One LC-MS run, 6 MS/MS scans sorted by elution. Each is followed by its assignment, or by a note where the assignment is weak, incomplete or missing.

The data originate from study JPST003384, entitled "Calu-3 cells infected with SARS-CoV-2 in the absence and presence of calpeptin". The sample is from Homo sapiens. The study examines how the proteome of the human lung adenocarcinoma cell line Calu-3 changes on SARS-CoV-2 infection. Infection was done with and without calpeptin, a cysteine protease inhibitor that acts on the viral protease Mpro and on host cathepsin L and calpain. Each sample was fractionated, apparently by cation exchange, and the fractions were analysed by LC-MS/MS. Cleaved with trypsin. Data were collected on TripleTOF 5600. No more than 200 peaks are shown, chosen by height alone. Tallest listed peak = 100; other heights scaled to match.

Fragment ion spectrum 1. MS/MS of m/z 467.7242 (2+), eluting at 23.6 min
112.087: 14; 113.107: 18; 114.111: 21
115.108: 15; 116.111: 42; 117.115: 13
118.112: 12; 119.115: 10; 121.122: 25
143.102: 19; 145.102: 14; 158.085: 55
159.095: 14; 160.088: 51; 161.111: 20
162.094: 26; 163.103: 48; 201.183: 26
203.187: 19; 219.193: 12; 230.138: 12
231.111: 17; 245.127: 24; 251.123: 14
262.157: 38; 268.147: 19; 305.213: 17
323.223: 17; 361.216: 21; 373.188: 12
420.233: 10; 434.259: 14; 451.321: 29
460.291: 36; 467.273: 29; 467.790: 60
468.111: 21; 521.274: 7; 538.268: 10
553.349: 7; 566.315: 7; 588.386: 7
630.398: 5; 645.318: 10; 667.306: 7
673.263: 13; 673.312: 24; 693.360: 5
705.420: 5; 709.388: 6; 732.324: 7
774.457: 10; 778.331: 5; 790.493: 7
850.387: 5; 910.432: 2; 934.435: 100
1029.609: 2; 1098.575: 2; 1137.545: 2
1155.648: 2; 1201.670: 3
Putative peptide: unidentified

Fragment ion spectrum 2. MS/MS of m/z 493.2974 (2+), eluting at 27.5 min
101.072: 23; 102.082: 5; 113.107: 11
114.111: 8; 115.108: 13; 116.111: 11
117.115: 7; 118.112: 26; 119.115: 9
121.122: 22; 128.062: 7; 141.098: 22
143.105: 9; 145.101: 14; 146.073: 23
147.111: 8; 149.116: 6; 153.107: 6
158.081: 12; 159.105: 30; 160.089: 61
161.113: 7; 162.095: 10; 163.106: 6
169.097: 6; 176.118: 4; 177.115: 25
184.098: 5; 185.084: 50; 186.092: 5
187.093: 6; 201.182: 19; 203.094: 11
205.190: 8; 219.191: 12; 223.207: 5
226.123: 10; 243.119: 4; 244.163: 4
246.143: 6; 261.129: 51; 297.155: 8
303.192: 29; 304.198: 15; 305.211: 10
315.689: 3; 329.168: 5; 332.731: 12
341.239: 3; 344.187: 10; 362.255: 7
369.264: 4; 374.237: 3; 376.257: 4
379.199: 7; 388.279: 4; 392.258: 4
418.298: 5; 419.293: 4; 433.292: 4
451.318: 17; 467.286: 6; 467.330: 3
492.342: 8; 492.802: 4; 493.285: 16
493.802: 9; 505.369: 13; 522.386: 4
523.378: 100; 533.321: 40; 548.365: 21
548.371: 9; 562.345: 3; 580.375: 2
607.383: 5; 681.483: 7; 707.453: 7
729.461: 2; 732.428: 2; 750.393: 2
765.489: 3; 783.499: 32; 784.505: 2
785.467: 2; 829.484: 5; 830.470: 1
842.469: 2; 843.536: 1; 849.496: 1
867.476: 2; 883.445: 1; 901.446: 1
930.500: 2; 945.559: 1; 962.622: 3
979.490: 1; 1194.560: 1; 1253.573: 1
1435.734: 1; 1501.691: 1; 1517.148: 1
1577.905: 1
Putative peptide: no reliable match

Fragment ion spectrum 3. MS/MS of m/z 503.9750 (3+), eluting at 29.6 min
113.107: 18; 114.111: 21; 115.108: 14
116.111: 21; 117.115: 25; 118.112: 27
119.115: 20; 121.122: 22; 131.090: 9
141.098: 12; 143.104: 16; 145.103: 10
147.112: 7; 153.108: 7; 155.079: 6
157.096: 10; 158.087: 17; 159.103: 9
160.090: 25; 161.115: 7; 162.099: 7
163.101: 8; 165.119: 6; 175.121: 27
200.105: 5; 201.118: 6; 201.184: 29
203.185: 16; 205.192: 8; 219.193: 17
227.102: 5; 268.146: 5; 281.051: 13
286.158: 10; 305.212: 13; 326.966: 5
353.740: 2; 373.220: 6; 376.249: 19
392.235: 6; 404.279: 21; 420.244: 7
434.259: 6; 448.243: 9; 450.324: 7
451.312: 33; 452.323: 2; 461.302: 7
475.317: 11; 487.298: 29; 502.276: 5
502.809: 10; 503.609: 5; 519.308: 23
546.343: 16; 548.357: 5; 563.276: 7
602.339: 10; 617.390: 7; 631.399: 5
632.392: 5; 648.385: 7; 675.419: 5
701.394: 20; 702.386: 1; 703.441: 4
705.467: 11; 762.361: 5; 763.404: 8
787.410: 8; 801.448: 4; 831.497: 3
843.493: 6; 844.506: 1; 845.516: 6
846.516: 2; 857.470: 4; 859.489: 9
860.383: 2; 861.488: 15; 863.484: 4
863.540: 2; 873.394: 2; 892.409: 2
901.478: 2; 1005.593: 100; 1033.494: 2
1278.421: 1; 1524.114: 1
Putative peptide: [+304.2054]-VEVAGADLK[+304.2054] - 50% or other - 50%
Fragment assignments:
451.312,y1+
118.112,reporter ion
117.115,reporter ion
121.122,reporter ion
114.111,reporter ion
404.279,b1+
116.111,reporter ion
119.115,reporter ion
113.107,reporter ion
861.488,y6-NH3+
115.108,reporter ion
305.212,cleaved tag
632.392,b3+
703.441,b4+
831.497,b6+

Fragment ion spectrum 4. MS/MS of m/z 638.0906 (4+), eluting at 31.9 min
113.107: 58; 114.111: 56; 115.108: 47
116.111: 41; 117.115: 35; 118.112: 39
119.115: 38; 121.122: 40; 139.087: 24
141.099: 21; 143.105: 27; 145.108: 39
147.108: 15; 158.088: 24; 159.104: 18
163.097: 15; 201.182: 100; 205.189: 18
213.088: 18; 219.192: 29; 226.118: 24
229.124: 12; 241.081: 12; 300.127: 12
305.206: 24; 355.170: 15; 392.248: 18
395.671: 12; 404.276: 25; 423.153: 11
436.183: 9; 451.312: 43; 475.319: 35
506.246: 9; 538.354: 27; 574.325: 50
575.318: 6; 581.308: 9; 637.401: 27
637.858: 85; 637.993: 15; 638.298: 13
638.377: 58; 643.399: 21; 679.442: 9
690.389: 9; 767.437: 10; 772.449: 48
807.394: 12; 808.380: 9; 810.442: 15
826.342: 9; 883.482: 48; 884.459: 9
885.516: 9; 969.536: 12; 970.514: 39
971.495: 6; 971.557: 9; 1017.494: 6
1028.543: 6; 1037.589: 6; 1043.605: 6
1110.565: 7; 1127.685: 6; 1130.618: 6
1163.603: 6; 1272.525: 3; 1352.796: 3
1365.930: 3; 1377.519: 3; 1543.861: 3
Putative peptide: [+304.2054]-VAPAEPQEAPDSTAAGGSASK[+304.2054] - 85% or other - 15%
Modified residues: an iTRAQ 8-plex tag on the N-terminus and an iTRAQ 8-plex tag on K21
Chemical formula: C94[13C]14H177N29[15N]2O39
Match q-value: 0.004
Fragment assignments:
113.107,reporter ion
114.111,reporter ion
772.449,b5+
115.108,reporter ion
451.312,y1+
116.111,reporter ion
121.122,reporter ion
118.112,reporter ion
119.115,reporter ion
475.319,b2+
117.115,reporter ion
538.354,y2+
404.276,b1+
643.399,b4+
810.442,y6+

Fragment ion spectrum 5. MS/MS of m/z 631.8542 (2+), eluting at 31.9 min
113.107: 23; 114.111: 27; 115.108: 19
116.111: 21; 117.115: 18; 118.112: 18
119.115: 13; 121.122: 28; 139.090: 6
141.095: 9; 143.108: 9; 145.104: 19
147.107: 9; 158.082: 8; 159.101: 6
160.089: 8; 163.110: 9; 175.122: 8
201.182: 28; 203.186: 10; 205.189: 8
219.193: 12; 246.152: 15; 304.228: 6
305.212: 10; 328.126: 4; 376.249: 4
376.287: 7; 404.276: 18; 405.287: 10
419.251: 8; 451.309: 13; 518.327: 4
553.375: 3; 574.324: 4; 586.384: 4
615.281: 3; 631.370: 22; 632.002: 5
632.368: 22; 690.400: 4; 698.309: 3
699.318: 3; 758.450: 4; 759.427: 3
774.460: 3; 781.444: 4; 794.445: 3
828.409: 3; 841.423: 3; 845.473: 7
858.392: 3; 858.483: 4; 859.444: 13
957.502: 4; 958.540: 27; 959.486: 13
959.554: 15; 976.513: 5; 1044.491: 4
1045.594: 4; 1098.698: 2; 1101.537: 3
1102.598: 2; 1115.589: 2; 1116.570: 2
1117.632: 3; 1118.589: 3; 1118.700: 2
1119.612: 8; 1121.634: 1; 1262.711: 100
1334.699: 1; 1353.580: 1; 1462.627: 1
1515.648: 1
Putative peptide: none found

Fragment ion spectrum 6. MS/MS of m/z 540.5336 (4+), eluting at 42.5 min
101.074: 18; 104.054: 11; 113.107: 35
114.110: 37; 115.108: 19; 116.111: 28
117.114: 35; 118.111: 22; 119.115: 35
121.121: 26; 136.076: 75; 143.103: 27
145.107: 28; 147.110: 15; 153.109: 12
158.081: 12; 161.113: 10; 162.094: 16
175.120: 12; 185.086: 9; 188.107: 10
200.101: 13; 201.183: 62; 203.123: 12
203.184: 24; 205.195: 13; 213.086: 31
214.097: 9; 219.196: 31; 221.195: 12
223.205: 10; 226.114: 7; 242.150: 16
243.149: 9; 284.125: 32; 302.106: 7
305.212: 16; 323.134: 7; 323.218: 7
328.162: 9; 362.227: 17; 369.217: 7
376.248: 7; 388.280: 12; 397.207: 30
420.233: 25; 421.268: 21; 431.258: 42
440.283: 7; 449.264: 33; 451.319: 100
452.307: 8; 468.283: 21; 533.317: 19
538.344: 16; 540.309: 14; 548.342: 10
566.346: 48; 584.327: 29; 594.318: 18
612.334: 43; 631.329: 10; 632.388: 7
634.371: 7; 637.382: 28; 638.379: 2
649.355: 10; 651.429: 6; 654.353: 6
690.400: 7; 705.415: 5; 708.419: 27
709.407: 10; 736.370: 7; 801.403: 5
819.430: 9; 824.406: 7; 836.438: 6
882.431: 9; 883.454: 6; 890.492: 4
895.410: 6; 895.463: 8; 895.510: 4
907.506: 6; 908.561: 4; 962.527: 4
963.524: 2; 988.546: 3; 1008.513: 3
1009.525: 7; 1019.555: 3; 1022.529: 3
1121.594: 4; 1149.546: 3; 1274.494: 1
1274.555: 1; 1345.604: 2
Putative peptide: unidentified